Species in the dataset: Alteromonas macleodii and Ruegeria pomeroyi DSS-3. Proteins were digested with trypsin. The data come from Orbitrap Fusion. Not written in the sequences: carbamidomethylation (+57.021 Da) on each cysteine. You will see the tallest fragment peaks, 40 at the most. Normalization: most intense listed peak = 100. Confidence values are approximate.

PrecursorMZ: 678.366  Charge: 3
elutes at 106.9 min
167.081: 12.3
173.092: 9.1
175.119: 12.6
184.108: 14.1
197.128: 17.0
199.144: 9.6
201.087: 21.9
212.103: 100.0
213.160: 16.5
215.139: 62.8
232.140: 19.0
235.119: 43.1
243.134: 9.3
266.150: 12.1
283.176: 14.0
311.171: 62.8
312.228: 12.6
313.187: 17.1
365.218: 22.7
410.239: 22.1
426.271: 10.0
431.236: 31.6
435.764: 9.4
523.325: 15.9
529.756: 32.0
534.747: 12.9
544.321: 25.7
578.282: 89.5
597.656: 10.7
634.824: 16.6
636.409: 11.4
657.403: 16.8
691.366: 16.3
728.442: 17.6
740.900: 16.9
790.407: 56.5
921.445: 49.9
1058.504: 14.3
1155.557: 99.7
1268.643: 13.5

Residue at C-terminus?
Arginine, R.

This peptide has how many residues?
The peptide has 19 residues.

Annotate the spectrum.
m/z 175.119: y1 +R
m/z 232.140: y2 +G
m/z 790.407: y8
m/z 921.445: y9 +M
m/z 1058.504: y10 +H
m/z 529.756: y10^2+
m/z 1155.557: y11 +P
m/z 578.282: y11^2+
m/z 1268.643: y12 +L
m/z 634.824: y12^2+
m/z 691.366: y13^2+ +L
m/z 740.900: y14^2+ +V
m/z 597.656: y17^3+ +PNV
m/z 243.134: b2 +EL
m/z 215.139: a2
m/z 173.092: internal AT
m/z 184.108: internal PN-CO
m/z 199.144: internal VV
m/z 212.103: internal PN
m/z 213.160: internal VL
m/z 235.119: internal PH
m/z 311.171: internal PNV
m/z 312.228: internal VVL
m/z 313.187: internal NVV
m/z 410.239: internal PNVV
m/z 426.271: internal NVVL
m/z 523.325: internal PNVVL
m/z 636.409: internal PNVVLL

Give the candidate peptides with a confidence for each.
ELPNVVLLPHMGSATLEGR
ID confidence: 0.99
Apparently also in the isolation window: AEVEVTDAEMTQAILGQAR, 3+, precursor 678.00. Ions: b2 201.087, y4 431.236, y5 544.321, y6 657.403, y7 728.442